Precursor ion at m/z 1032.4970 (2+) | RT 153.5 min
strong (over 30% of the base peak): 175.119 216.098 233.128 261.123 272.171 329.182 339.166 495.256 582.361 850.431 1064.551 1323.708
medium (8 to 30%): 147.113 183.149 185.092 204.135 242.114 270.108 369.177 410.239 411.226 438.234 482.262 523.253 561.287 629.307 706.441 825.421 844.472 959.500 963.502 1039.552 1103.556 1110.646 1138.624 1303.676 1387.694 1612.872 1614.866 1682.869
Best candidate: NTGSSTDVTEIDGLIEEVGK
Confidence in the match: 0.90
Modified residues: none | Molecular formula: C85H142N22O37 | Precursor mass error: -5.4 ppm | Share of listed intensity explained: 16% | Bond coverage: 6 of 19 | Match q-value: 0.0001 | Protein: Putative vmac (G4VQT3) | Residues: 158-177 | Observed mass: 2062.979 Da
Fragment ions: 147.11: y1; 204.14: y2; 216.10: b2; 561.29: y5; 844.47: y8; 959.50: y9
Likely co-fragmented peptide: SQLIESELVTLPGDVATYK [z=2] - 329.18: b3; 411.23: y3; 482.26: y4; 850.43: y8

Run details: Sample organism: Schistosoma mansoni. Conditions of this sample: material: male head; time: adult, 45 days after mouse infection; sex: male. Enzyme used for proteolysis: trypsin.